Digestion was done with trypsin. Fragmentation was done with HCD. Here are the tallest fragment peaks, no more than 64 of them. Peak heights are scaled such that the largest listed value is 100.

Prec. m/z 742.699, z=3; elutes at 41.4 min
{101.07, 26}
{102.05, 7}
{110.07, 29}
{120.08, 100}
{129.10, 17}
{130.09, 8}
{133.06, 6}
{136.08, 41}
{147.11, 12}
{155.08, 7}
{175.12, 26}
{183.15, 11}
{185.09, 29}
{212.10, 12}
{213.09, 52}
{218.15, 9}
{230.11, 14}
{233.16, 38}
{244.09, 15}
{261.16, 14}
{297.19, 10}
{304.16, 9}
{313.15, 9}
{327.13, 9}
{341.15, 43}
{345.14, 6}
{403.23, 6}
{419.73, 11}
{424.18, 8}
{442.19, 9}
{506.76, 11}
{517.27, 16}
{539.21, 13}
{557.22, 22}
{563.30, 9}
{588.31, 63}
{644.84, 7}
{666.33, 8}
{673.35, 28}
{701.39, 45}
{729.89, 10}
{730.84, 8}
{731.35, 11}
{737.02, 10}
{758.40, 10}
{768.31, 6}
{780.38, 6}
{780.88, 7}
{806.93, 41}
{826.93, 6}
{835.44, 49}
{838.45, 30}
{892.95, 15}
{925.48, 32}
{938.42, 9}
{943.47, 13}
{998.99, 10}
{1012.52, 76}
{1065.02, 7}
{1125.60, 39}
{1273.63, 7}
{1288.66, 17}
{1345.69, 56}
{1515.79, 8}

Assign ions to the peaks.
101.07,imm(Q)
102.05,imm(E)
110.07,imm(H)
136.08,imm(Y)
155.08,int GP
175.12,y1
185.09,a2
212.10,int GPG
213.09,b2
230.11,int QT
244.09,int DQ
304.16,y2
313.15,a3
327.13,int DGPG
341.15,b3
345.14,int DQT
403.23,y3
419.73,y7++
424.18,b4-H2O
442.19,b4
506.76,y9++
517.27,y4
539.21,b5-H2O
557.22,b5
563.30,y10++
588.31,y5
644.84,y11++
673.35,y12++
701.39,y6
729.89,y13++
737.02,precursor-NH3+++
758.40,y14++
768.31,b8
806.93,y15++
826.93,y16-NH3++
835.44,y16++
838.45,y7
892.95,y17++
925.48,y8
938.42,b10
943.47,y18++
998.99,y19-NH3++
1012.52,y9
1065.02,y20++
1125.60,y10
1288.66,y11
1345.69,y12
1515.79,y14

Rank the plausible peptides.
  PDQTDGPGLGYLSSHIANVER - 99%

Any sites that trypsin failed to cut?
The peptide contains none.